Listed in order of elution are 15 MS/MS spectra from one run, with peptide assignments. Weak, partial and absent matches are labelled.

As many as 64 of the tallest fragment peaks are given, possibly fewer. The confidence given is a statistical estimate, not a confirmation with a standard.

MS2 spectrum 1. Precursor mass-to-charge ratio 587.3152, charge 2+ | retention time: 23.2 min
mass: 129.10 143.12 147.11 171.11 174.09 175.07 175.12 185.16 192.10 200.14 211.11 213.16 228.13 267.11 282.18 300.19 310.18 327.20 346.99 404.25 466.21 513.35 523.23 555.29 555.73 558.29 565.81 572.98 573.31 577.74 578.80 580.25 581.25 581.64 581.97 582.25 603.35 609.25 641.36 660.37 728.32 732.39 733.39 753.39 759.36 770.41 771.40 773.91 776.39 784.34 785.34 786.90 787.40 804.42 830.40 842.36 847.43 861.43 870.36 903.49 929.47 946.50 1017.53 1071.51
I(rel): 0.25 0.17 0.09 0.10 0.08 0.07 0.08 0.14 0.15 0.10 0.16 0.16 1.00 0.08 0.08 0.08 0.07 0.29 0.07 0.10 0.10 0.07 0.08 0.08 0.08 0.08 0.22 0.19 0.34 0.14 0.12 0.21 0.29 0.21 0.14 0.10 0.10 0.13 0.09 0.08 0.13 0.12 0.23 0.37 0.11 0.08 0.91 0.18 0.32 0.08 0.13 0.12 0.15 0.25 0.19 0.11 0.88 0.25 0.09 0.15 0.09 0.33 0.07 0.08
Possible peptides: {"LNVADNTGAK[Carbamyl]K": "low"}
Neutral mass: 1172.616 Da
Annotated peaks: y_1-H2O+ = 129.10, y_1+ = 147.11, a_2+ = 200.14, b_2-NH3+ = 211.11, b_2+ = 228.13, b_3-NH3+ = 310.18, b_3+ = 327.20, prec-NH3++ = 578.80, y_7-NH3+ = 759.36, y_7+ = 776.39, y_8-NH3+ = 830.40, y_8+ = 847.43, y_9-NH3+ = 929.47, y_9+ = 946.50

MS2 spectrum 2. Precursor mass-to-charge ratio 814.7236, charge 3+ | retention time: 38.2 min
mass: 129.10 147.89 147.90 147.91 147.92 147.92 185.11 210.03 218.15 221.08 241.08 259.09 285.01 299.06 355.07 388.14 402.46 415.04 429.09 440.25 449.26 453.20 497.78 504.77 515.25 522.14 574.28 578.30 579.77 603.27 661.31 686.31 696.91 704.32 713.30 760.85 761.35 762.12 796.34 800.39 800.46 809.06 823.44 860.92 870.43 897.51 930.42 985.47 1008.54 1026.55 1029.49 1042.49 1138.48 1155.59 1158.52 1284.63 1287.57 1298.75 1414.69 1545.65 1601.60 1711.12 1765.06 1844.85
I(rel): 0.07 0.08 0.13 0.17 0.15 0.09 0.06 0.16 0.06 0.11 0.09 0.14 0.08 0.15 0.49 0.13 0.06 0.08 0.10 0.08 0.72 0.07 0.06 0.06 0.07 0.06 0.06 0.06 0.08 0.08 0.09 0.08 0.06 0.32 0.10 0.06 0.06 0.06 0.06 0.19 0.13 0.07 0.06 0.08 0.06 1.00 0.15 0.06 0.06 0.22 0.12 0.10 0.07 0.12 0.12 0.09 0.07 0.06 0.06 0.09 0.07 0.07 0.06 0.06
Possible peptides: {"[Carbamyl]-STKNETPEVEEEEPPEEVKAK": "low"}
Neutral mass: 2441.149 Da
Annotated peaks: y_1-H2O+ = 129.10, y_2+ = 218.15, int EE-H2O = 241.08, int EE = 259.09, int EEE = 388.14, y_8-H2O++ = 440.25, y_8++ = 449.26, int EEPP = 453.20, y_9-H2O++ = 504.77, b_9++ = 515.25, y_10++ = 578.30, b_10++ = 579.77, b_5+ = 603.27, b_6-H2O+ = 686.31, b_6+ = 704.32, int PEVEEE = 713.30, y_7+ = 800.46, prec-NH3+++ = 809.06, y_15-H2O++ = 860.92, y_8+ = 897.51, b_8+ = 930.42, y_9-H2O+ = 1008.54, y_9+ = 1026.55, b_9+ = 1029.49, y_10+ = 1155.59, b_10+ = 1158.52, y_11+ = 1284.63, b_11+ = 1287.57, b_13+ = 1545.65

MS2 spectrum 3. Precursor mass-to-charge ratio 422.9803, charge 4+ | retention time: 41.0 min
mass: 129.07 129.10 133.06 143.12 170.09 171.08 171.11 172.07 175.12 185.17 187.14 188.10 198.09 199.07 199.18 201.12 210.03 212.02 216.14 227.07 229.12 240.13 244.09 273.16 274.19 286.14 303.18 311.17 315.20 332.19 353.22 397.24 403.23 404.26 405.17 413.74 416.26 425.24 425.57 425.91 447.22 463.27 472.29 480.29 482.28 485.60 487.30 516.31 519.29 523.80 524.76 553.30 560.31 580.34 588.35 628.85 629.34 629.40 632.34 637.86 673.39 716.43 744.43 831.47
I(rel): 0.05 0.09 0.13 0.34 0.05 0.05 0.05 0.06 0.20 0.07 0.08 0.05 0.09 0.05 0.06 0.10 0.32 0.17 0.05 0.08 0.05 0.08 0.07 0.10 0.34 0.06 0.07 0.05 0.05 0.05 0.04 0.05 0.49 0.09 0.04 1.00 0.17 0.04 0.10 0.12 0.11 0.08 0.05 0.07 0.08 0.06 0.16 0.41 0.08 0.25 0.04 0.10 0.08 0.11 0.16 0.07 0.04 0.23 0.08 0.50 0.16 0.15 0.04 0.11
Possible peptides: {"DQGIDLSKDKTALQR with an M+1 precursor": "very high"}
Formula: C70H122N22O26; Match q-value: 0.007; Neutral mass: 1687.892 Da (M+1 peak); Stretches of unproven order: D1-Q2, D9-K10
Annotated peaks: y_1+ = 175.12, b_2-NH3+ = 227.07, b_2+ = 244.09, int GID = 286.14, y_2+ = 303.18, y_3+ = 416.26, y_11+++ = 425.57, y_11+++ 13C = 425.91, y_12+++ = 463.27, y_8++ = 480.29, y_13+++ = 482.28, y_4+ = 487.30, y_9++ = 523.80, y_10++ = 580.34, y_5+ = 588.35, y_11-H2O++ = 628.85, y_11-NH3++ = 629.34, y_11++ = 637.86, y_7+ = 831.47

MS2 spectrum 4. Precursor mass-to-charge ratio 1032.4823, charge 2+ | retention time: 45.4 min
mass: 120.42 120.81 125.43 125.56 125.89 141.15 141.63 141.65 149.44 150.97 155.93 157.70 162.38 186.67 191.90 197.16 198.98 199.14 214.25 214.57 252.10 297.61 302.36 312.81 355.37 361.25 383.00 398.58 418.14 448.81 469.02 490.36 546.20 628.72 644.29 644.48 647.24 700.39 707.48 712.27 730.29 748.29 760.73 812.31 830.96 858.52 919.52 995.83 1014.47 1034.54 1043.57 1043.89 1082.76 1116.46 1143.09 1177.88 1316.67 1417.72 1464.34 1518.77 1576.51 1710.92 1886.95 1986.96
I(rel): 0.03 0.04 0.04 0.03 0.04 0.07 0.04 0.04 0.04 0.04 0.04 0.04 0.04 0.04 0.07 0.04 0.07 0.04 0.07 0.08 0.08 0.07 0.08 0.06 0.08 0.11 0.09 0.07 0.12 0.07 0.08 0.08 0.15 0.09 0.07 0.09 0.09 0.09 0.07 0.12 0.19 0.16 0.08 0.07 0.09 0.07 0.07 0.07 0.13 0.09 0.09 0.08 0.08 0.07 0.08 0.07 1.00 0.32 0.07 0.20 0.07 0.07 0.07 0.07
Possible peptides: {"AGC[Carbamidomethyl]EQTTPNADDTATAVTLK": "high"}
Formula: C83H138N24O35S; Neutral mass: 2062.950 Da; Cleavage: one end was not made by the enzyme; Stretches of unproven order: A1-E4, P8-A10, D12-V17, T18-K20
Annotated peaks: y_3+ = 361.25, b_4+ = 418.14, b_5+ = 546.20, b_6+ = 647.24, b_7-H2O+ = 730.29, b_7+ = 748.29, y_9+ = 919.52, y_10+ = 1034.54, y_13+ = 1316.67, y_14+ = 1417.72, y_15+ = 1518.77

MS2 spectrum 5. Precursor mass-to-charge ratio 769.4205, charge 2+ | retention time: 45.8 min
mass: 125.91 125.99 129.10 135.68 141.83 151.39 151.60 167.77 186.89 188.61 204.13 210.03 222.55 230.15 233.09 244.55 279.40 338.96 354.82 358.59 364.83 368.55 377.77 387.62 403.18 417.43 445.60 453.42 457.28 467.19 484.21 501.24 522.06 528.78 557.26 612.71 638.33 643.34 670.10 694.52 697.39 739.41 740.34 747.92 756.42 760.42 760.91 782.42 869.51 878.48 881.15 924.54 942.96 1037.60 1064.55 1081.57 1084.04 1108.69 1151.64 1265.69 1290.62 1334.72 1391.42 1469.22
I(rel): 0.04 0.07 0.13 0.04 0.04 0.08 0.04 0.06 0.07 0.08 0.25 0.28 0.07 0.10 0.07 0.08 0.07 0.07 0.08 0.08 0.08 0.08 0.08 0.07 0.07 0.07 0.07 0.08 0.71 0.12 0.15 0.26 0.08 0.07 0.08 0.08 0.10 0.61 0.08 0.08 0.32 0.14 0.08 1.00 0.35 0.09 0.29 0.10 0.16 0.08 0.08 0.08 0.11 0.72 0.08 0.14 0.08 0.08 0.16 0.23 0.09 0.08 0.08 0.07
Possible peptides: {"[Carbamyl]-TKNNPALIGEPGVGK": "moderate"}
Neutral mass: 1536.826 Da
Annotated peaks: y_1-H2O+ = 129.10, y_2+ = 204.13, y_5+ = 457.28, b_4-NH3+ = 484.21, b_4+ = 501.24, y_7+ = 643.34, y_14++ = 697.39, y_8-NH3+ = 739.41, y_8+ = 756.42, prec-H2O++ = 760.42, prec-NH3++ = 760.91, b_7+ = 782.42, y_9+ = 869.51, b_8-NH3+ = 878.48, y_11+ = 1037.60, b_10+ = 1081.57, y_12+ = 1151.64, y_13+ = 1265.69

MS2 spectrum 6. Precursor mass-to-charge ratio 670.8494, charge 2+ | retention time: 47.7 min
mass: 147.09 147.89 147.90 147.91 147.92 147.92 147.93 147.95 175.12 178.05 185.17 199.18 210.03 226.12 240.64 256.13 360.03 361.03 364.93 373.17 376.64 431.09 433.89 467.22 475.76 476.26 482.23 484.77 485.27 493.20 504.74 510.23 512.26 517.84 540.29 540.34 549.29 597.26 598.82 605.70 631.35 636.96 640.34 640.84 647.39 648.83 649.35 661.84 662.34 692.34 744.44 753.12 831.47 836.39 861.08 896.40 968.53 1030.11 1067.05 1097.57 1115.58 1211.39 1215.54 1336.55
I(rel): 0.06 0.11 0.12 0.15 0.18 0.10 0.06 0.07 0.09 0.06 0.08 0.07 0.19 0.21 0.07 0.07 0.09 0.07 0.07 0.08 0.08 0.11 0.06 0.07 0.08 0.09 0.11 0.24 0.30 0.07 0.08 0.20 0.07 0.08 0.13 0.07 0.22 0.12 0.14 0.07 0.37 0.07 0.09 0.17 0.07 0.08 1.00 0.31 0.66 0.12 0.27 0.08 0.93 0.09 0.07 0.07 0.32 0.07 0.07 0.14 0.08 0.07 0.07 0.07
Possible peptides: {"[Carbamyl]-TVEHSLGGQLTR": "high"}
Formula: C55H93N19O20; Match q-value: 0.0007; Neutral mass: 1339.684 Da; Stretches of unproven order: G7-T11
Annotated peaks: y_1+ = 175.12, b_2-H2O+ = 226.12, b_3+ = 373.17, int EHSL = 467.22, y_9-H2O++ = 475.76, y_9-H2O++ 13C = 476.26, a_4+ = 482.23, y_9++ = 484.77, y_9++ 13C = 485.27, b_4+ = 510.23, y_10-H2O++ = 540.29, y_10++ = 549.29, b_5+ = 597.26, y_11++ = 598.82, y_6+ = 631.35, prec-H2O++ = 661.84, prec-NH3++ = 662.34, b_6-H2O+ = 692.34, y_7+ = 744.44, y_8+ = 831.47, y_9+ = 968.53, y_10+ = 1097.57

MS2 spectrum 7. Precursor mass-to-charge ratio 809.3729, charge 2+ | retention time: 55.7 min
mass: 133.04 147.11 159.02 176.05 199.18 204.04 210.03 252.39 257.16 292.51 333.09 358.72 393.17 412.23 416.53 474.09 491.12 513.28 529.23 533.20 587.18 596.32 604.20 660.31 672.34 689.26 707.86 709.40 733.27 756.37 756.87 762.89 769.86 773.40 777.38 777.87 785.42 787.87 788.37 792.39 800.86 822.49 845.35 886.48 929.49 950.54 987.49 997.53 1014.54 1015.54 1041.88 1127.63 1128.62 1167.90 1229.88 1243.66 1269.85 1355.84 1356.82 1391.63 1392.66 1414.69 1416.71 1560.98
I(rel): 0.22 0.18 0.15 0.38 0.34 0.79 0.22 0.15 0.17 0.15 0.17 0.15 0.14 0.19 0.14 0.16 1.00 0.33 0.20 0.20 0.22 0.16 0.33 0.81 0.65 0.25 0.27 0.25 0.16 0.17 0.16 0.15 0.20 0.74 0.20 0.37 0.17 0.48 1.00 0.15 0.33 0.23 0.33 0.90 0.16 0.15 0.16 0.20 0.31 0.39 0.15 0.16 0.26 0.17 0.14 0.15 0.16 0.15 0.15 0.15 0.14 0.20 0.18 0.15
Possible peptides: {"[Carbamyl]-C[Carbamidomethyl]GDDLQLIM[Oxidation]THQK": "high"}
Formula: C65H108N20O24S2; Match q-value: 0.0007; Neutral mass: 1616.731 Da; Stretches of unproven order: G2-D4, H11-Q12
Annotated peaks: C(cam) immonium = 133.04, y_1+ = 147.11, a_1+ = 176.05, b_1+ = 204.04, y_2-H2O+ = 257.16, y_3+ = 412.23, b_4+ = 491.12, y_4+ = 513.28, y_5-CH4SO+ = 596.32, b_5+ = 604.20, y_5+ = 660.31, y_12++ = 707.86, y_6-CH4SO+ = 709.40, y_6-NH3+ = 756.37, y_6+ = 773.40, prec-CH4SO++ = 777.38, prec-CH4SO++ 13C = 777.87, prec-NH3++ = 800.86, y_7-CH4SO+ = 822.49, b_7+ = 845.35, y_7+ = 886.48, y_8-CH4SO+ = 950.54, y_8+ = 1014.54, y_8+ 13C = 1015.54, y_9+ = 1127.63, y_12+ = 1414.69

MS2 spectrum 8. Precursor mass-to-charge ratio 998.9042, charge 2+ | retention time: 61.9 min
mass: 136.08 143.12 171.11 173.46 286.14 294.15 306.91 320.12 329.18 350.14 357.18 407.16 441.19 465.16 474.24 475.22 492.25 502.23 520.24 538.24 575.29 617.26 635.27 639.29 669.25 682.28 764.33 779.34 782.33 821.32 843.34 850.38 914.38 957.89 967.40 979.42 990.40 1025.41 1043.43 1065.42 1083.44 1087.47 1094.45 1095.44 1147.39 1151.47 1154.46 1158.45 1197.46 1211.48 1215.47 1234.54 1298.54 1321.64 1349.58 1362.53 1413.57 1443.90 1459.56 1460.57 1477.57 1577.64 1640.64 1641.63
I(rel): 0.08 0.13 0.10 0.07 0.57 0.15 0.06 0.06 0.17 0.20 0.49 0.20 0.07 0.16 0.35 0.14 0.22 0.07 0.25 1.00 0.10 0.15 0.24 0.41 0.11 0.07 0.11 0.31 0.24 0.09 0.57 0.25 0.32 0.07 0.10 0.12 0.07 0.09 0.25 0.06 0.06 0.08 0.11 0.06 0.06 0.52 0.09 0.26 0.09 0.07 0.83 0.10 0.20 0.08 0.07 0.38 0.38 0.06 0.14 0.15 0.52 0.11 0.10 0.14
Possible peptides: {"GLDAYDFGDEAGM[Oxidation]TPM[Dioxidation]MK": "low", "GLDAYDFGDEAGM[Oxidation]TPMM[Dioxidation]K": "low"}
The fragments leave the site open.
Neutral mass: 1995.794 Da
Annotated peaks (first sequence): Y immonium = 136.08, a_2+ = 143.12, b_2+ = 171.11, b_3+ = 286.14, int DFG = 320.12, a_4+ = 329.18, int DAY = 350.14, b_4+ = 357.18, y_3+ = 441.19, int DAYD = 465.16, a_5+ = 492.25, b_5-H2O+ = 502.23, b_5+ = 520.24, y_4+ = 538.24, b_6-H2O+ = 617.26, b_6+ = 635.27, y_5+ = 639.29, b_7-H2O+ = 764.33, y_7-CH4SO+ = 779.34, b_7+ = 782.33, y_7+ = 843.34, y_8-CH4SO+ = 850.38, y_8+ = 914.38, y_9-CH4SO+ = 979.42, prec-NH3++ = 990.40, y_9-H2O+ = 1025.41, y_9+ = 1043.43, b_10-H2O+ = 1065.42, b_10+ = 1083.44, y_10-CH4SO+ = 1094.45, y_11-CH4SO+ = 1151.47, b_11+ = 1154.46, y_10+ = 1158.45, y_11-H2O+ = 1197.46, b_12+ = 1211.48, y_11+ = 1215.47, y_12-CH4SO+ = 1298.54, y_12+ = 1362.53, y_13-CH4SO+ = 1413.57, b_14+ = 1459.56, b_14+ 13C = 1460.57, y_13+ = 1477.57, y_14+ = 1640.64

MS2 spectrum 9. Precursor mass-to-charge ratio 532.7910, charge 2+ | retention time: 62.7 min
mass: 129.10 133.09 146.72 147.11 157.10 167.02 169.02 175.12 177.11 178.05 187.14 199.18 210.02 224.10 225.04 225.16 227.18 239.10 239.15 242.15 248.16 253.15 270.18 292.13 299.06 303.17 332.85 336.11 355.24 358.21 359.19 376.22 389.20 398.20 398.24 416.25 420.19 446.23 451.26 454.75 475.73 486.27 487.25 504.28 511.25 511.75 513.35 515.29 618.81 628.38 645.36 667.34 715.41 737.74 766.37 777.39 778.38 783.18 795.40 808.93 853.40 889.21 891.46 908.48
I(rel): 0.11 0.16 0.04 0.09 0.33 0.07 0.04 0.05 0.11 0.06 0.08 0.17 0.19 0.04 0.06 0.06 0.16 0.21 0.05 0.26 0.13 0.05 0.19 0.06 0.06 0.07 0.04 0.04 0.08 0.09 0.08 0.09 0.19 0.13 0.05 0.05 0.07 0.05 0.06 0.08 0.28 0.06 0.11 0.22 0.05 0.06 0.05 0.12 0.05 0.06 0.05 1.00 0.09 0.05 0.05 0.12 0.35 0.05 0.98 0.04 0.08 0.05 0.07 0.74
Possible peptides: {"[Carbamyl]-LLQYQQTK": "high"}
Formula: C47H77N13O15; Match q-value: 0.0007; Neutral mass: 1063.567 Da; Stretches of unproven order: none
Annotated peaks: a_1+ = 129.10, y_1+ = 147.11, b_1+ = 157.10, int LQ = 242.15, y_2+ = 248.16, b_2+ = 270.18, int QY = 292.13, y_3-H2O+ = 358.21, y_3-NH3+ = 359.19, y_3+ = 376.22, y_6-H2O++ = 389.20, y_6++ = 398.20, b_3+ = 398.24, int QYQ = 420.19, y_7-NH3++ = 446.23, y_7++ = 454.75, y_4-H2O+ = 486.27, y_4-NH3+ = 487.25, y_4+ = 504.28, y_5+ = 667.34, y_6-H2O+ = 777.39, y_6-NH3+ = 778.38, y_6+ = 795.40, y_7-NH3+ = 891.46, y_7+ = 908.48

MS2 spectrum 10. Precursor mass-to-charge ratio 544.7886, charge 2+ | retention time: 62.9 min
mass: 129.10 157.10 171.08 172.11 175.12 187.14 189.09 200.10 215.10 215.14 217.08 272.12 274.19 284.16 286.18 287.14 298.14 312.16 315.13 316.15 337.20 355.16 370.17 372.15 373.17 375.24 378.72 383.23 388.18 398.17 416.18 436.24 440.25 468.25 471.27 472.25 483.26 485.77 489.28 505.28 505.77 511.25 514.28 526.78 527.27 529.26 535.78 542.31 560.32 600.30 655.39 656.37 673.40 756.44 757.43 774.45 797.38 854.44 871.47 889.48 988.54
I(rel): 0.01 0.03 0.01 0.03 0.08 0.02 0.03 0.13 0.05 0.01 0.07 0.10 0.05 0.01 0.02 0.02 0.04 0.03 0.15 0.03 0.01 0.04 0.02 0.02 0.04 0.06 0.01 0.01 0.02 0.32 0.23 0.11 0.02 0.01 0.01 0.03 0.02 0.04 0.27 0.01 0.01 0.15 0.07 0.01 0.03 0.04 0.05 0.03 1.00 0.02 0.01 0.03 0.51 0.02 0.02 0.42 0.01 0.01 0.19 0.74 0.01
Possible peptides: {"[Carbamyl]-GVDTLANTVR": "high"}
Formula: C44H77N15O17; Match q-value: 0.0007; Neutral mass: 1087.563 Da; Stretches of unproven order: none
Annotated peaks: a_2+ = 172.11, y_1+ = 175.12, int TL-CO = 187.14, int DT-CO = 189.09, b_2+ = 200.10, int VD = 215.10, int TL = 215.14, int DT = 217.08, y_2+ = 274.19, int TLA = 286.18, a_3+ = 287.14, int VDT-H2O = 298.14, b_3+ = 315.13, int VDT = 316.15, y_6++ = 337.20, y_3+ = 375.24, y_7-H2O++ = 378.72, a_4+ = 388.18, b_4-H2O+ = 398.17, b_4+ = 416.18, y_8-H2O++ = 436.24, y_4-H2O+ = 471.27, y_4-NH3+ = 472.25, y_9-H2O++ = 485.77, y_4+ = 489.28, b_5-H2O+ = 511.25, b_5+ = 529.26, prec-H2O++ = 535.78, y_5-H2O+ = 542.31, y_5+ = 560.32, b_6+ = 600.30, y_6-H2O+ = 655.39, y_6-NH3+ = 656.37, y_6+ = 673.40, y_7-H2O+ = 756.44, y_7-NH3+ = 757.43, y_7+ = 774.45, b_8-H2O+ = 797.38, y_8-H2O+ = 871.47, y_8+ = 889.48, y_9+ = 988.54

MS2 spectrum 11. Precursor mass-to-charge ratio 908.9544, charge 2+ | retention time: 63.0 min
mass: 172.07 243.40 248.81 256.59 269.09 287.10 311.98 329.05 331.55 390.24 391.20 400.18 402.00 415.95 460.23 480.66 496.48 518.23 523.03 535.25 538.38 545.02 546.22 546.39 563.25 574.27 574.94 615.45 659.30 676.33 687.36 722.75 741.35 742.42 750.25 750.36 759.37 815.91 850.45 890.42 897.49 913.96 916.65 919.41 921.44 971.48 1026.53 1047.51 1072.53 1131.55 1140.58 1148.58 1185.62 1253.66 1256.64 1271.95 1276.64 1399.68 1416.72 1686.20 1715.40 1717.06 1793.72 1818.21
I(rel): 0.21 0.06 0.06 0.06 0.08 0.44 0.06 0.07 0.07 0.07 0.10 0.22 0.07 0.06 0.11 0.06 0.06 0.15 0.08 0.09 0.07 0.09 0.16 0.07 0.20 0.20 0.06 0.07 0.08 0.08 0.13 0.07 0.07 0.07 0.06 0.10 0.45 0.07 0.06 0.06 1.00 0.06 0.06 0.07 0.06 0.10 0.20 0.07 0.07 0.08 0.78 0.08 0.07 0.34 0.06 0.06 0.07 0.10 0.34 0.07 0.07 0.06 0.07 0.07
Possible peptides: {"NGDIYINEPIINGNNR with an M+1 precursor": "very high"}
Formula: C77H122N24O27; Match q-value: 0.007; Neutral mass: 1815.894 Da (M+1 peak); Stretches of unproven order: N1-G2, P9-I10, G13-R16
Annotated peaks: b_2+ = 172.07, b_3-H2O+ = 269.09, b_3+ = 287.10, int IYI = 390.24, int YIN = 391.20, b_4+ = 400.18, y_4+ = 460.23, a_5+ = 535.25, b_5-NH3+ = 546.22, b_5+ = 563.25, y_5+ = 574.27, b_6-NH3+ = 659.30, b_6+ = 676.33, y_6+ = 687.36, y_8+ = 897.49, b_8+ = 919.41, y_9+ = 1026.53, y_10+ = 1140.58, y_11+ = 1253.66, y_12+ = 1416.72

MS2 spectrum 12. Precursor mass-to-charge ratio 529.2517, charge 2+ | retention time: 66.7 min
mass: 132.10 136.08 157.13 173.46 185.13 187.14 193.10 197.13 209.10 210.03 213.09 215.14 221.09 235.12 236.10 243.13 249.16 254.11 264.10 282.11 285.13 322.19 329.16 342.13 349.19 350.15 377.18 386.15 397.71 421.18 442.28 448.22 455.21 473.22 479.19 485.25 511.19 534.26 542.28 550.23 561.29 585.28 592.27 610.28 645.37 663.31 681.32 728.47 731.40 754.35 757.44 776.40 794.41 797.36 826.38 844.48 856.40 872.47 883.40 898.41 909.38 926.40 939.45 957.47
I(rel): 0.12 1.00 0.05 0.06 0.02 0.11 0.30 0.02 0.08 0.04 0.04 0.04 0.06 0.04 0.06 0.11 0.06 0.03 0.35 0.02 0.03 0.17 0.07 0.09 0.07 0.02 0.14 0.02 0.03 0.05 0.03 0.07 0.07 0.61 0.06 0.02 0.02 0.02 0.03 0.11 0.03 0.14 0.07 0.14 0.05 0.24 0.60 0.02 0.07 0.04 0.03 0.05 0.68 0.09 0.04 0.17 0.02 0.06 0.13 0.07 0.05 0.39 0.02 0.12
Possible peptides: {"[Carbamyl]-GYIAHPDEI": "high"}
Formula: C47H68N12O16; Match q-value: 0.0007; Neutral mass: 1056.489 Da; Stretches of unproven order: P6-D7
Annotated peaks: y_1+ = 132.10, Y immonium = 136.08, int IA-CO = 157.13, int IA = 185.13, int AH = 209.10, int PD = 213.09, int HP = 235.12, a_2+ = 236.10, y_2-H2O+ = 243.13, b_2+ = 264.10, int IAH = 322.19, int PDE = 342.13, a_3+ = 349.19, int HPD = 350.15, b_3+ = 377.18, y_7++ = 397.71, int AHPD = 421.18, b_4+ = 448.22, y_4-H2O+ = 455.21, y_4+ = 473.22, int HPDE = 479.19, int YIAH = 485.25, b_5+ = 585.28, y_5-H2O+ = 592.27, y_5+ = 610.28, y_6-H2O+ = 663.31, y_6+ = 681.32, y_7-H2O+ = 776.40, y_7+ = 794.41, b_7+ = 797.36, a_8+ = 898.41, b_8+ = 926.40, y_8-H2O+ = 939.45, y_8+ = 957.47

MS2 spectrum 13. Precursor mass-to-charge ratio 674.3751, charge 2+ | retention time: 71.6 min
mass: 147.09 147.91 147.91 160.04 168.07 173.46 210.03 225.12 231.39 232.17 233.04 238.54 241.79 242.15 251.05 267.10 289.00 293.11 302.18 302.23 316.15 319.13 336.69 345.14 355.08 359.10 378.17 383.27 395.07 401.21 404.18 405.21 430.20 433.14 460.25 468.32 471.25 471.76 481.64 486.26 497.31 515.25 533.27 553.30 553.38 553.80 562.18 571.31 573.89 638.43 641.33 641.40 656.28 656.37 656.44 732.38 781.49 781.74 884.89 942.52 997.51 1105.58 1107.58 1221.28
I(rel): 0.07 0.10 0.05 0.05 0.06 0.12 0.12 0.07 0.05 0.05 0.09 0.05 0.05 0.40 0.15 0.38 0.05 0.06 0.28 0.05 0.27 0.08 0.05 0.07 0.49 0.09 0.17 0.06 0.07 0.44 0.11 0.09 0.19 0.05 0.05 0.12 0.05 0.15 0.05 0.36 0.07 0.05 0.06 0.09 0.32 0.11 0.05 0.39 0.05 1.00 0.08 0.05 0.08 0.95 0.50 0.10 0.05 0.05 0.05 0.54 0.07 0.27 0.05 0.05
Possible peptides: unknown
Neutral mass: 1346.736 Da

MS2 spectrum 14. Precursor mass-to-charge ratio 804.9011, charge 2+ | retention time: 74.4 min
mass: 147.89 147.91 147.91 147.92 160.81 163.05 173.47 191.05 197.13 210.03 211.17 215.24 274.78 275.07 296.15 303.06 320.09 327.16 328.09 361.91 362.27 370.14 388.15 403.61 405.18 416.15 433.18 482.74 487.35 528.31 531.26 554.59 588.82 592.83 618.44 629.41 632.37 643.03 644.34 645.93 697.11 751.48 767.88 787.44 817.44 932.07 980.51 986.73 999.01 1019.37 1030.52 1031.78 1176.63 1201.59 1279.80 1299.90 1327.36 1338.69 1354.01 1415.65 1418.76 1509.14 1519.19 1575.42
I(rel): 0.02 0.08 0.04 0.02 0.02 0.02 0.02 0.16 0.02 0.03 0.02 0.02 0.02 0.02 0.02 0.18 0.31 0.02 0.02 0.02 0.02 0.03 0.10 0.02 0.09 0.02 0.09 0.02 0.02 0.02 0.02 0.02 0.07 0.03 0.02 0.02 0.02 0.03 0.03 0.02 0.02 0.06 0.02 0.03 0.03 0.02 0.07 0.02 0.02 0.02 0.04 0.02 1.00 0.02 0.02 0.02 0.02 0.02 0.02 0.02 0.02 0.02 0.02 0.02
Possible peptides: {"[Carbamyl]-M[Oxidation]EIPVYNASGEIVK": "low"}
Neutral mass: 1607.788 Da
Annotated peaks: a_1+ = 163.05, b_1+ = 191.05, int PV = 197.13, b_2+ = 320.09, a_3+ = 405.18, b_3+ = 433.18, y_11++ = 588.82, y_6+ = 632.37, y_8+ = 817.44, y_9+ = 980.51, y_11+ = 1176.63, y_13+ = 1418.76

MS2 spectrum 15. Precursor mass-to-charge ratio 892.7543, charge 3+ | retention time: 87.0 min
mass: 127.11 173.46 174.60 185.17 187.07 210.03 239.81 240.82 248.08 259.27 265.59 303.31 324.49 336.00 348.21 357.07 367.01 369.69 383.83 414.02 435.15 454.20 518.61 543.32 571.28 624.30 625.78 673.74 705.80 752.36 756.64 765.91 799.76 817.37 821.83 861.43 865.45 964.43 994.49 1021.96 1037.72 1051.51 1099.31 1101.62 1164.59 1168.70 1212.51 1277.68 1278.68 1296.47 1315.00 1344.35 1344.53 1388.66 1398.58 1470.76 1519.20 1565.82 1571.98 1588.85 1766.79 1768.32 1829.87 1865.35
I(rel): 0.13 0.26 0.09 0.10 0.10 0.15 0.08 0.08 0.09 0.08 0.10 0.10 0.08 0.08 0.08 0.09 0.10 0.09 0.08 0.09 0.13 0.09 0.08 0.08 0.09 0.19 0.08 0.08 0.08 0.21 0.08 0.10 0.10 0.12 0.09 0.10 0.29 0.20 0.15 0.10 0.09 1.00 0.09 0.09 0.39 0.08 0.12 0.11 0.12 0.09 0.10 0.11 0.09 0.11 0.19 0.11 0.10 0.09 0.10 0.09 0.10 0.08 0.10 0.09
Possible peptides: {"VINEDTYETM[Oxidation]GEILGEIQDGSFAK with an M+1 precursor": "high"}
Formula: C115H179N27O44S; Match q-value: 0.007; Neutral mass: 2675.241 Da (M+1 peak); Stretches of unproven order: V1-D5, T6-E8, T9-M10, G11-E12, D19-K24
Annotated peaks: y_3-NH3++ = 174.60, a_2+ = 185.17, int ETM[Oxidation]G = 435.15, b_5+ = 571.28, y_6+ = 624.30, y_7+ = 752.36, b_7-H2O+ = 817.37, y_8+ = 865.45, b_8+ = 964.43, y_9+ = 994.49, y_10+ = 1051.51, y_11+ = 1164.59, b_10+ = 1212.51, y_12+ = 1277.68, y_12+ 13C = 1278.68, b_12+ = 1398.58

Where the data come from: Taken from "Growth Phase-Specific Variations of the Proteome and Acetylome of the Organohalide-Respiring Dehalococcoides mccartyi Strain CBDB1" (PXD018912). The sample analysed here came from Dehalococcoides mccartyi CBDB1. The sample: strain: CBDB1; material: cells; medium: carbonate-buffered synthetic medium with acetate, hydrogen and 1,2,3-trichlorobenzene. The digestion used trypsin.